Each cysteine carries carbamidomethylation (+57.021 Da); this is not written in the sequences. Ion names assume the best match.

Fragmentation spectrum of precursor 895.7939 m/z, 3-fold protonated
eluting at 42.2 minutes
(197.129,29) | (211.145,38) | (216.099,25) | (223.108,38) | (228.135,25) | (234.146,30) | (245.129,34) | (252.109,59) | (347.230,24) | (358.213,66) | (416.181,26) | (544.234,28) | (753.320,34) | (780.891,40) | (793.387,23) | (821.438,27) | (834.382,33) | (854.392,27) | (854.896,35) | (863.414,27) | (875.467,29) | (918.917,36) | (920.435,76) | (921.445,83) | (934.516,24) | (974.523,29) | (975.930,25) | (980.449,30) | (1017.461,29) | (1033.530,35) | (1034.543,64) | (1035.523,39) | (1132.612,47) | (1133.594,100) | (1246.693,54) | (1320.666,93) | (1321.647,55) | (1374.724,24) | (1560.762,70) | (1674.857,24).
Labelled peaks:
875.467  y7
974.523  y8
Interpretation: YLYNYNEVQPVSQLVVQICDIK
Probability: 0.60

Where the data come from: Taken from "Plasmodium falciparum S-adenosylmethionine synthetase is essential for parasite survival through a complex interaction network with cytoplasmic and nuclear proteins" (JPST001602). Sample conditions: organism: Plasmodium falciparum; strain: NF54; extract: streptavidin pull-down of biotinylated proteins; method: nanoLC-MS/MS Orbitrap Exploris 480 DDA positive mode. Proteins were proteolysed with trypsin. The experiment used HCD for fragmentation.